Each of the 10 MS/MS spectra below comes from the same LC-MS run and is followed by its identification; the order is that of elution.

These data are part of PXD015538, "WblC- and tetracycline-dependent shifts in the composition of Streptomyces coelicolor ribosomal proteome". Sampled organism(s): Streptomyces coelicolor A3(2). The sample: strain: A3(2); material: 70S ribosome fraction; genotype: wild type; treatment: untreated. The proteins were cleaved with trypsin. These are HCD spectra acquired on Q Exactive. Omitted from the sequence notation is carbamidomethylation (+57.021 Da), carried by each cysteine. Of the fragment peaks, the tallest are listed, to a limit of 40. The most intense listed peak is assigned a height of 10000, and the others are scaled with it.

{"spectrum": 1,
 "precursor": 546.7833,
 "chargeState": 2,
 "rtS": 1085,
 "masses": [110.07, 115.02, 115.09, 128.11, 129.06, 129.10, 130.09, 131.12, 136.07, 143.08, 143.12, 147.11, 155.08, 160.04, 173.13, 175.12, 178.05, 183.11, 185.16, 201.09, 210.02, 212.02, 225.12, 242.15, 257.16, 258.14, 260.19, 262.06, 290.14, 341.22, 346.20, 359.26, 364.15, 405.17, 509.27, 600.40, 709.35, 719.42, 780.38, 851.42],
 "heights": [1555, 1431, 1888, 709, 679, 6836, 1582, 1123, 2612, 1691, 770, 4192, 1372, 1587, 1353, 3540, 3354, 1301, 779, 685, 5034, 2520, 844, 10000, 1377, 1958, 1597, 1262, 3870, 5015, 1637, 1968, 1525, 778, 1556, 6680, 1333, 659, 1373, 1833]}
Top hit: AGIAAAEYAQK (firm, 99%)
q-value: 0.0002
Protein match: Succinate dehydrogenase flavoprotein subunit (dhsA, Q9KZ90)
Taxon: Streptomyces coelicolor
Order not fixed by the main ion series: A1-G2, A6-E7, A9-Q10
Annotated peaks: [(129.06, "b2"), (129.10, "y1-H2O"), (130.09, "y1-NH3"), (136.07, "imm(Y)"), (147.11, "y1"), (242.15, "b3"), (257.16, "y2-H2O"), (258.14, "y2-NH3"), (346.20, "y3"), (364.15, "int. AEY"), (509.27, "y4"), (709.35, "y6"), (780.38, "y7"), (851.42, "y8")]

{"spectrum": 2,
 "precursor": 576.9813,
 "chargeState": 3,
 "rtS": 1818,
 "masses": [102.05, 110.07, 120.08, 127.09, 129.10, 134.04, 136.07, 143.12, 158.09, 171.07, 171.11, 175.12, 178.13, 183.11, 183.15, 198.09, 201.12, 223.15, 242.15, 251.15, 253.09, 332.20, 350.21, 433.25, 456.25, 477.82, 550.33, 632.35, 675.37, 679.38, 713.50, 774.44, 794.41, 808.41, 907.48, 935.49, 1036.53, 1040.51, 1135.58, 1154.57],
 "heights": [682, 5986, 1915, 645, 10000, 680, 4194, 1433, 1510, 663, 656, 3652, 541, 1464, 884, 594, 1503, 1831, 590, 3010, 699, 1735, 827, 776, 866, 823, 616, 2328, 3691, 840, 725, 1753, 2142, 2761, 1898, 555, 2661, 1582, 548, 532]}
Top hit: KAVLYGADHVSLQTAR (good, 90%)
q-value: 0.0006
Protein match: Oligopeptide-binding lipoprotein (SCO5477, O86572)
Taxon: Streptomyces coelicolor
Order not fixed by the main ion series: K1-Y5, G6-D8, S11-A15
Annotated peaks: [(110.07, "imm(H)"), (136.07, "imm(Y)"), (158.09, "y1-NH3"), (175.12, "y1"), (183.11, "b2-NH3"), (456.25, "y8^2+"), (675.37, "y6"), (774.44, "y7"), (1154.57, "y11")]

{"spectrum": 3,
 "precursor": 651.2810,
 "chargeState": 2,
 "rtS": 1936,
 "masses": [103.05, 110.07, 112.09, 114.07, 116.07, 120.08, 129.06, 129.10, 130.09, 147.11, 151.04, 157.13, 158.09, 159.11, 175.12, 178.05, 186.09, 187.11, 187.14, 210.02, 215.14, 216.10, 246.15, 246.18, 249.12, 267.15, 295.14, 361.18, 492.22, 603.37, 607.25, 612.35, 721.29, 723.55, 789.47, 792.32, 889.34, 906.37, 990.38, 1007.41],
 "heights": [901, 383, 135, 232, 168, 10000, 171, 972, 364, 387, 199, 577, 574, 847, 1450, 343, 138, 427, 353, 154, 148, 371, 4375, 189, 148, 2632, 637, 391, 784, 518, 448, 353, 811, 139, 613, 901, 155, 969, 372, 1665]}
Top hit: FFTNANDMDAR (firm, 99%)
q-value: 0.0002
Protein match: Oligopeptide-binding lipoprotein (SCO5477, O86572)
Taxon: Streptomyces coelicolor
Order not fixed by the main ion series: none
Annotated peaks: [(112.09, "imm(R-NH3)"), (120.08, "imm(F)"), (158.09, "y1-NH3"), (175.12, "y1"), (186.09, "int. NA"), (216.10, "int. TN"), (246.15, "y2"), (249.12, "int. FT"), (267.15, "a2"), (295.14, "b2"), (361.18, "y3"), (492.22, "y4"), (607.25, "y5"), (721.29, "y6"), (792.32, "y7"), (889.34, "y8-NH3"), (906.37, "y8"), (990.38, "y9-NH3"), (1007.41, "y9")]

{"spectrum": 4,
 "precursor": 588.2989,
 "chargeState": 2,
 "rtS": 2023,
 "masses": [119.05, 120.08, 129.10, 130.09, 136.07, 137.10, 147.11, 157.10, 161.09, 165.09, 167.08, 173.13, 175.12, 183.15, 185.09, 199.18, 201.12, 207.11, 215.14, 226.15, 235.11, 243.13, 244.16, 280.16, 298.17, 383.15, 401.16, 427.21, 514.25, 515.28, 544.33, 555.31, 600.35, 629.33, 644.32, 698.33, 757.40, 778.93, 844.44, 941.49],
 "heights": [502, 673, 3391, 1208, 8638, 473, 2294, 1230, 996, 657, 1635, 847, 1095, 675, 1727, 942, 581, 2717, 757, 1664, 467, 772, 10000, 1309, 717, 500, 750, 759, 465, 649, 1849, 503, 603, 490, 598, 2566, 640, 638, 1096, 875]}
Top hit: YAPSLEGVDPK (firm, 99%)
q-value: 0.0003
Protein match: Cytochrome bc1 complex cytochrome c subunit (qcrC, Q9X808)
Taxon: Streptomyces coelicolor
Order not fixed by the main ion series: Y1-A2, G7-D9
Annotated peaks: [(129.10, "y1-H2O"), (130.09, "y1-NH3"), (136.07, "imm(Y)"), (147.11, "y1"), (157.10, "int. GV"), (167.08, "int. PS-H2O"), (173.13, "int. SL-CO"), (185.09, "int. PS"), (201.12, "int. SL"), (207.11, "a2"), (215.14, "int. LE-CO"), (226.15, "y2-H2O"), (235.11, "b2"), (243.13, "int. LE"), (244.16, "y2"), (280.16, "int. PSL-H2O"), (298.17, "int. PSL"), (401.16, "int. EGVD"), (427.21, "int. PSLE"), (515.28, "y5"), (644.32, "y6"), (757.40, "y7"), (844.44, "y8"), (941.49, "y9")]

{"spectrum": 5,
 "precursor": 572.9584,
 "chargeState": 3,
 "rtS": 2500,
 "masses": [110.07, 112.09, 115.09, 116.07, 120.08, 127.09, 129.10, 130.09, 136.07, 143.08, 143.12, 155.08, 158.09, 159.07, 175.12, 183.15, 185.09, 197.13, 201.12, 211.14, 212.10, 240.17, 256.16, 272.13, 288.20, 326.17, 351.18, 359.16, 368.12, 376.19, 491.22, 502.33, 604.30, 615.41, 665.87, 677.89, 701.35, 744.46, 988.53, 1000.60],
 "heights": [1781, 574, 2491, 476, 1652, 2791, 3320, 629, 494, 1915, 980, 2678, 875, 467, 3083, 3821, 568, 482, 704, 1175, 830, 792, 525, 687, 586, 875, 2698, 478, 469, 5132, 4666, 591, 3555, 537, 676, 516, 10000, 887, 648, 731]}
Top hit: AALSTTM(+15.99)GPGIPLDSNR (good, 90%)
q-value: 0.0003
Protein match: Large ribosomal subunit protein uL1 (rplA, P48950)
Taxon: Streptomyces coelicolor
Order not fixed by the main ion series: S4-I11, S15-N16
Annotated peaks: [(112.09, "imm(R-NH3)"), (115.09, "a2"), (127.09, "int. GP-CO"), (143.08, "b2"), (155.08, "int. GP"), (158.09, "y1-NH3"), (175.12, "y1"), (183.15, "int. IP-CO"), (201.12, "int. LS"), (211.14, "int. IP"), (212.10, "int. GPG"), (256.16, "b3"), (272.13, "y2-NH3"), (326.17, "int. PLD"), (351.18, "y6^2+"), (359.16, "y3-NH3"), (376.19, "y3"), (491.22, "y4"), (604.30, "y5"), (701.35, "y6")]

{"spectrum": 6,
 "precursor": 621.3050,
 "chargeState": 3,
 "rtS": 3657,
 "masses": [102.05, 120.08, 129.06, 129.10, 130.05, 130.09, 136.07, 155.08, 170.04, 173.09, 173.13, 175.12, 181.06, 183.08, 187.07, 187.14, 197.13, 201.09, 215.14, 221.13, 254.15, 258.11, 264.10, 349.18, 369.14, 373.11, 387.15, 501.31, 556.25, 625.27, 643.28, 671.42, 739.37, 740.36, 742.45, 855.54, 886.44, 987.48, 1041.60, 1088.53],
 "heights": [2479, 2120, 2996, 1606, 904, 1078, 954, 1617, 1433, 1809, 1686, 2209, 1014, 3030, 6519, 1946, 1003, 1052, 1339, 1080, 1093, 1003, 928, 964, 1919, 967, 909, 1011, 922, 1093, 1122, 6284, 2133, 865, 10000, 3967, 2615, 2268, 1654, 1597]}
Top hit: QCTLASLTTFTYRGDK (good, 90%)
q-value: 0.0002
Protein match: Phosphoglycerate mutase (SCO4470, Q9F2R9)
Taxon: Streptomyces coelicolor
Order not fixed by the main ion series: Q1-L7, T11-K16
Annotated peaks: [(120.08, "imm(F)"), (129.10, "y1-H2O"), (130.09, "y1-NH3"), (136.07, "imm(Y)"), (373.11, "b3-NH3"), (556.25, "b5-H2O"), (643.28, "b6-H2O"), (739.37, "y6"), (886.44, "y7"), (987.48, "y8"), (1088.53, "y9")]

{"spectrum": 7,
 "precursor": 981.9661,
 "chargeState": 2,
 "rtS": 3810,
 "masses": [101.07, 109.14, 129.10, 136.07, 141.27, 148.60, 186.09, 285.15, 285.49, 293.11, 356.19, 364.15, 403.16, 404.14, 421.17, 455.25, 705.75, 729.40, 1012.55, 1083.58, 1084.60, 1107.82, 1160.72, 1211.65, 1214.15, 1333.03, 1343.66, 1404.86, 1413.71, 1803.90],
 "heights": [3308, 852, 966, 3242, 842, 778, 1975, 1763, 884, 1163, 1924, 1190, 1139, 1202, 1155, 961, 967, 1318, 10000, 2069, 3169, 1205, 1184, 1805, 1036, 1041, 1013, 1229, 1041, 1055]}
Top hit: QEYEAMQAPSVGGVMLPR (good, 90%)
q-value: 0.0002
Protein match: Translation initiation factor IF-2 (infB, Q8CJQ8)
Taxon: Streptomyces coelicolor
Order not fixed by the main ion series: Q1-Y3, A5-M6, P9-V11, G12-R18
Annotated peaks: [(101.07, "a1"), (136.07, "imm(Y)"), (293.11, "int. EY"), (364.15, "int. YEA"), (403.16, "b3-H2O"), (404.14, "b3-NH3"), (421.17, "b3"), (729.40, "y7"), (1012.55, "y10"), (1083.58, "y11"), (1211.65, "y12"), (1413.71, "y14")]

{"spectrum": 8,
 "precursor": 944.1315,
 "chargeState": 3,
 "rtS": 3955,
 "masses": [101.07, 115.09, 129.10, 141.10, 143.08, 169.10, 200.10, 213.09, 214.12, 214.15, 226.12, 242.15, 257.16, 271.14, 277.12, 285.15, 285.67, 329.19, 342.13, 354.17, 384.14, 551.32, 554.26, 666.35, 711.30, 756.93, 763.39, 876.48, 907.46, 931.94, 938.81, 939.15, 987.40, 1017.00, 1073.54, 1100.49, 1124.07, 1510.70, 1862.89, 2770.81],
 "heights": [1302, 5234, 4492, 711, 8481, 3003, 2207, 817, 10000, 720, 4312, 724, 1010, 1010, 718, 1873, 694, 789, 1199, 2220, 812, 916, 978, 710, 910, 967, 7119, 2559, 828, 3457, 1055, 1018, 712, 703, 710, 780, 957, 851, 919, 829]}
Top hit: AAAAQSGGALGLPQQGGQDFELPDEFKK (good, 90%)
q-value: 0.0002
Protein match: Signal recognition particle protein (ffh, O69874)
Taxon: Streptomyces coelicolor
Order not fixed by the main ion series: Q5-A9, G11-L12, P13-E21, E25-K28
Annotated peaks: [(101.07, "imm(Q)"), (115.09, "a2"), (129.10, "y1-H2O"), (143.08, "b2"), (200.10, "int. AQ"), (213.09, "int. PD"), (214.12, "b3"), (226.12, "int. PQ"), (242.15, "int. GAL"), (257.16, "a4"), (271.14, "int. AAQ"), (277.12, "int. FE"), (285.15, "b4"), (342.13, "int. PDE"), (354.17, "int. PQQ"), (551.32, "y4"), (666.35, "y5"), (763.39, "y6"), (876.48, "y7"), (931.94, "y16^2+"), (1017.00, "y18^2+"), (1073.54, "y19^2+"), (1862.89, "y16")]

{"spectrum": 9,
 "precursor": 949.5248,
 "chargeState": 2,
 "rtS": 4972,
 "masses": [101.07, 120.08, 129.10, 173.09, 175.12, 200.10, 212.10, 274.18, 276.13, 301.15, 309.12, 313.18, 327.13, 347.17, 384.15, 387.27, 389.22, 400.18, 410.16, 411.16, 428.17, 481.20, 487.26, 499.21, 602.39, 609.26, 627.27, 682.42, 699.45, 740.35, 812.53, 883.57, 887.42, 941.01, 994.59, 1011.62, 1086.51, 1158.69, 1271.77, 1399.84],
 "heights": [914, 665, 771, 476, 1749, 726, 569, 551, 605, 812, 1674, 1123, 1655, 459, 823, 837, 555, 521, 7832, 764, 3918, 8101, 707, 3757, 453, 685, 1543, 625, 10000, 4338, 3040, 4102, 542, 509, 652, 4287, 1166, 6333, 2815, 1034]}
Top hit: (-17.03)-QSQTAQLFQALPSKLVR (firm, 99%)
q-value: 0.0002
Protein match: Large ribosomal subunit protein uL10 (rplJ, P41103)
Taxon: Streptomyces coelicolor
Order not fixed by the main ion series: Q1-Q3, S13-K14
Annotated peaks: [(101.07, "imm(Q)"), (120.08, "imm(F)"), (173.09, "int. TA"), (175.12, "y1"), (200.10, "int. AQ"), (274.18, "y2"), (276.13, "int. FQ"), (301.15, "int. QTA"), (309.12, "b3-H2O"), (313.18, "int. AQL"), (327.13, "b3"), (347.17, "int. FQA"), (387.27, "y3"), (389.22, "int. QLF"), (400.18, "a4"), (410.16, "b4-H2O"), (428.17, "b4"), (481.20, "b5-H2O"), (499.21, "b5"), (602.39, "y5"), (609.26, "b6-H2O"), (627.27, "b6"), (682.42, "y6-NH3"), (699.45, "y6"), (740.35, "b7"), (812.53, "y7"), (883.57, "y8"), (887.42, "b8"), (941.01, "parent-NH3^2+"), (994.59, "y9-NH3"), (1011.62, "y9"), (1086.51, "b10"), (1158.69, "y10"), (1271.77, "y11"), (1399.84, "y12")]

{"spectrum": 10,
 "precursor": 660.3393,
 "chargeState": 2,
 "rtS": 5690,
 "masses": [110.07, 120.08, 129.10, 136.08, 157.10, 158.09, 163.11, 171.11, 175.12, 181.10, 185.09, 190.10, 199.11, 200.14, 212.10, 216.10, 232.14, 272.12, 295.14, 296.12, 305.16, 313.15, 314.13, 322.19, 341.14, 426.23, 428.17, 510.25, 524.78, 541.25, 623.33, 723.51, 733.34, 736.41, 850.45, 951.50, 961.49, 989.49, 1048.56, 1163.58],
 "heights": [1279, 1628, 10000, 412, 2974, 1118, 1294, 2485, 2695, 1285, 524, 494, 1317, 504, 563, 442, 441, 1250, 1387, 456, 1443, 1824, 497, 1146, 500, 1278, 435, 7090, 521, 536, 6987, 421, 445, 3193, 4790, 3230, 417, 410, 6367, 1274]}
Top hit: GVDPTNLLGMFR (firm, 99%)
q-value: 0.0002
Protein match: Branched-chain alpha keto acid dehydrogenase E1 alpha subunit (bkdA1, Q9XA60)
Taxon: Streptomyces coelicolor
Order not fixed by the main ion series: G1-V2, G9-M10
Annotated peaks: [(120.08, "imm(F)"), (129.10, "a2"), (157.10, "b2"), (158.09, "y1-NH3"), (171.11, "int. LG"), (175.12, "y1"), (181.10, "int. PT-H2O"), (199.11, "int. PT"), (216.10, "int. TN"), (272.12, "b3"), (295.14, "int. PTN-H2O"), (296.12, "int. DPT-H2O"), (305.16, "y2-NH3"), (313.15, "int. PTN"), (314.13, "int. DPT"), (322.19, "y2"), (426.23, "int. PTNL"), (428.17, "int. DPTN"), (510.25, "y4"), (524.78, "y9^2+"), (623.33, "y5"), (736.41, "y6"), (850.45, "y7"), (951.50, "y8"), (1048.56, "y9"), (1163.58, "y10")]